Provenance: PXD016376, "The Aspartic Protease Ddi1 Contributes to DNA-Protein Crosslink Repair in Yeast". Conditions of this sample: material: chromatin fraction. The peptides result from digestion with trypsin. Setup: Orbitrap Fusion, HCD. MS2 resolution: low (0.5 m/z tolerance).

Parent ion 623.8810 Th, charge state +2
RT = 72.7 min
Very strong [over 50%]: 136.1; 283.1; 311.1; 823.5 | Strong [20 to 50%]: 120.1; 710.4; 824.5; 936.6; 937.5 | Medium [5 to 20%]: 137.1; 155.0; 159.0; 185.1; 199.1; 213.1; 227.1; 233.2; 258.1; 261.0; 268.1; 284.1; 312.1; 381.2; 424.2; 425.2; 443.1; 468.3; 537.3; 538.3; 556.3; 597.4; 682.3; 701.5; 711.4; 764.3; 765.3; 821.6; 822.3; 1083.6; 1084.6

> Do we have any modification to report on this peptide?
Yes. Present: a heavy SILAC label on K10.

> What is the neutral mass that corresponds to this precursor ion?
Subtract 1.00728 from the m/z and multiply the result by 2: 1245.747 Da.

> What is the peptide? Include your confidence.
YFILLESLIK(+8)
Chance of being right: 99%

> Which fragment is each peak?
a2 = 283.1, b2 = 311.1, y7 = 823.5, y8 = 936.6, y6 = 710.4, y8+i = 937.5, Imm-F = 120.1, y7+i = 824.5, b3 = 424.2, y5 = 597.4, y4 = 468.3, y6+i = 711.4, y9 = 1083.6, y1 = 155.0, b4 = 537.3, y9+i = 1084.6, y2 = 268.1, y3 = 381.2

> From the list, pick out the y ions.
y1, y2, y3, y4, y5, y6, y7, y8 and y9.

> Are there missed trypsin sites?
Zero missed sites.